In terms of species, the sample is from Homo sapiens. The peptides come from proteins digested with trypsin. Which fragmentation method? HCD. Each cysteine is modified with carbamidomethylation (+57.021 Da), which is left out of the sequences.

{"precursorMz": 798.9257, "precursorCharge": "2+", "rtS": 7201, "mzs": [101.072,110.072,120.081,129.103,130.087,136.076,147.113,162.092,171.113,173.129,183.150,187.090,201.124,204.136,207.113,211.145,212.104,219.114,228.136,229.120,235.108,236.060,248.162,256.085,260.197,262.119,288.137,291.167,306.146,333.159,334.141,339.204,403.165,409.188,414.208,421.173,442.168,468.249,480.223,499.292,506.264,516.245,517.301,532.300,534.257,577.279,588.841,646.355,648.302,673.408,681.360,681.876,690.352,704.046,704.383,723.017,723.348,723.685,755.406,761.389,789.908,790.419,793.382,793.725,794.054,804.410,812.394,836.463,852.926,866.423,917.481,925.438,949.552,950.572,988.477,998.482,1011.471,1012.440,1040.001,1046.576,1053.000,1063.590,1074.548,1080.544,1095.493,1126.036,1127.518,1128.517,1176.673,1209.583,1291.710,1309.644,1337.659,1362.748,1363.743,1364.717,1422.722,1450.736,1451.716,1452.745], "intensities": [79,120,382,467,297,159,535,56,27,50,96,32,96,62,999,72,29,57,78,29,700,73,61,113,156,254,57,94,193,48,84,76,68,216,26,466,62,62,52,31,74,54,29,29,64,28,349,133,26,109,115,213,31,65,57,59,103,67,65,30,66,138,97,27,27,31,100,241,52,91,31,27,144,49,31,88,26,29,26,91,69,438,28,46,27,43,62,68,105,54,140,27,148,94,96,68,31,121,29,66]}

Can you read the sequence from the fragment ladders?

The neutral mass is 1595.837 Da for the 2+ precursor at m/z 798.9257.

y series, read from the C-terminus, beginning at water plus a proton (19.018):
y1 147.113: +128.095 = K
y2 260.197: +113.084 = L/I
y4 517.301: +257.104 = a gap that could be A + W, or E + Q
y5 673.408: +156.107 = R
y6 836.463: +163.055 = Y
y7 949.552: +113.089 = L/I
y8 1063.590: +114.038 = N
y9 1176.673: +113.083 = L/I
y10 1291.710: +115.037 = D
y11 1362.748: +71.038 = A
End of the y ladder to MH+: 234.10 = a gap that could be A + Y, or F + S, or H + P

b series, N-terminal residue first, counted from a proton (1.007):
b2 235.108: +234.101 = a gap that could be A + Y, or F + S, or H + P
b3 306.146: +71.038 = A
b4 421.173: +115.027 = D
b5 534.257: +113.084 = L/I
b6 648.302: +114.045 = N
b7 761.389: +113.087 = L/I
b9 1080.544: +319.155 = a gap that could be R + Y
b10 1209.583: +129.039 = E
b11 1337.659: +128.076 = Q
b12 1450.736: +113.077 = L/I
Spacing between the final b ion and MH+ minus water: 128.10 = K

Reading, N- to C-terminus: [gap 234.101]ADLNLYREQLK (unresolved stretches are given as masses). L stands for leucine or isoleucine, which have the same mass.

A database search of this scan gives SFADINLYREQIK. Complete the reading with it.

Gap 234.101 -> SF (234.100)
Its calculated mass is 1595.831 Da, and the precursor gives 1595.837.

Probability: 99%
Ions assigned: 101.07 -> immonium Q; 120.08 -> immonium F; 129.10 -> y(1)-H2O; 130.09 -> y(1)-NH3; 136.08 -> immonium Y; 147.11 -> y(1); 201.12 -> internal-DI-CO; 207.11 -> a(2); 219.11 -> internal-FA; 228.14 -> internal-IN; 229.12 -> internal-DI; 235.11 -> b(2); 260.20 -> y(2); 288.14 -> b(3)-H2O; 306.15 -> b(3); 334.14 -> internal-FAD; 403.17 -> b(4)-H2O; 414.21 -> internal-REQ; 421.17 -> b(4); 499.29 -> y(4)-H2O; 506.26 -> a(5); 516.25 -> b(5)-H2O; 517.30 -> y(4); 532.30 -> y(8)++; 534.26 -> b(5); 588.84 -> y(9)++; 646.36 -> y(10)++; 648.30 -> b(6); 673.41 -> y(5); 681.88 -> y(11)++; 755.41 -> y(12)++; 761.39 -> b(7); 789.91 -> precursor-H2O++; 790.42 -> precursor-NH3++; 836.46 -> y(6); 949.55 -> y(7); 1046.58 -> y(8)-NH3; 1063.59 -> y(8); 1080.54 -> b(9); 1176.67 -> y(9); 1209.58 -> b(10); 1291.71 -> y(10); 1337.66 -> b(11); 1362.75 -> y(11); 1363.74 -> y(11) M+1; 1450.74 -> b(12)